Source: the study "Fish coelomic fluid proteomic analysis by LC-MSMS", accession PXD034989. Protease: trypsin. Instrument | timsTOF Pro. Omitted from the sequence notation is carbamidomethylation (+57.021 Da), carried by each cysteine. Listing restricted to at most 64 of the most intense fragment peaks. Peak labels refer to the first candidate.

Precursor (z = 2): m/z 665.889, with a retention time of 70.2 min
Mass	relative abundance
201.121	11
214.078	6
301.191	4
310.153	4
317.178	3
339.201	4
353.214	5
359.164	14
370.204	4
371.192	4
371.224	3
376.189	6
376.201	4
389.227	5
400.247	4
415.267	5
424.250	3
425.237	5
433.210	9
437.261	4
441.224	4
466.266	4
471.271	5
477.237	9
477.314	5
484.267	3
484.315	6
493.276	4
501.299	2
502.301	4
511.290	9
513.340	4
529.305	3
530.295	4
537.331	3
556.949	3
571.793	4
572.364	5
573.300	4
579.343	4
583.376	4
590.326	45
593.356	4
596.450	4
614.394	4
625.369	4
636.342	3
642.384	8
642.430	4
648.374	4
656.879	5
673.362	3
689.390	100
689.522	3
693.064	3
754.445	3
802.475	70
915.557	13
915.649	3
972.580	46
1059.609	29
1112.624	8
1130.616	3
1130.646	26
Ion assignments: y4 (376.189) | y5 (477.237) | y6 (590.326) | y7 (689.390) | y8 (802.475) | y9 (915.557) | y10 (972.580) | y11 (1059.609) | y12 (1130.646) | b2 (201.121) | b6 (529.305) | b7 (642.384) | y4-NH3 (359.164) | y6-NH3 (573.300) | y12-H2O (1112.624) | b6-H2O (511.290) | a6 (501.299) | parent-H2O++ (656.879) | SGLI internal (371.224)
Putative IDs:
1. SLASGLIVLTGSGR | 99%
Elemental formula: C57H103N17O19
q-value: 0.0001
Residues whose order the peaks leave open: S1-L2, G11-R14